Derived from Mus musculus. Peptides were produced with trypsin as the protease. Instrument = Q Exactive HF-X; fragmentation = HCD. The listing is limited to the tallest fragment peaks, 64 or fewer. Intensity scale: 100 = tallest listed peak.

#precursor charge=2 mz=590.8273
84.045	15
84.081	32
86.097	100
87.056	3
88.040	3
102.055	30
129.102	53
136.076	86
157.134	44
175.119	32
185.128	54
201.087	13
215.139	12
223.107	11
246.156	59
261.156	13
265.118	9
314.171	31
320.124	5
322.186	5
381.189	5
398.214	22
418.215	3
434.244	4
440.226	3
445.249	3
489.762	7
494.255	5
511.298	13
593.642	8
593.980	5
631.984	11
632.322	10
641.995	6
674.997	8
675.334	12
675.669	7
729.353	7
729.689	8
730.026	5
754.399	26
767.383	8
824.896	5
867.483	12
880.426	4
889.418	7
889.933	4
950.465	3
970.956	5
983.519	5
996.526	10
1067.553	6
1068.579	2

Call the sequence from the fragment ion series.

With m/z 590.8273 and charge 2+, the precursor has a neutral mass of 1179.640 Da.

Start at 19.018 (water plus a proton) and follow the y series from the C-terminus:
y2 261.156: +242.138 = a gap consistent with E + L/I, or K + N
y3 398.214: +137.058 = H
y4 511.298: +113.084 = L/I
y6 754.399: +243.101 = a gap consistent with D + Q, or E + N, or G + W
y7 867.483: +113.084 = L/I
y8 996.526: +129.043 = E
y9 1067.553: +71.027 = A
Going from the last y ion to the whole peptide (MH+): 113.09 = L/I

For the b series, read from the N-terminus and start from a proton (1.007):
b2 185.128: +184.121 = a gap consistent with A + L/I
b3 314.171: +129.043 = E

What the steps support is LAEL[243.101]LH[242.138]; they leave the rest open. Read L as L or I.

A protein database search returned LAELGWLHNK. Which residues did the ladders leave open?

GW accounts for the 243.101 gap (calc. 243.101).
NK accounts for the 242.138 gap (calc. 242.138).
Peptide mass: 1179.640 Da (calculated).

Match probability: 99%
Annotated peaks: 261.156 is y(2), 398.214 is y(3), 511.298 is y(4), 754.399 is y(6), 867.483 is y(7), 434.244 is y(7)^2+, 996.526 is y(8), 1067.553 is y(9), 185.128 is b(2), 314.171 is b(3), 129.102 is y(1)-18, 381.189 is y(3)-17, 489.762 is y(8)-18^2+, 157.134 is a(2), 201.087 is internal-AE, 494.255 is internal-GWLH, 84.045 is imm. E-18, 84.081 is imm. K-17, 86.097 is imm. L/I, 87.056 is imm. N, 102.055 is imm. E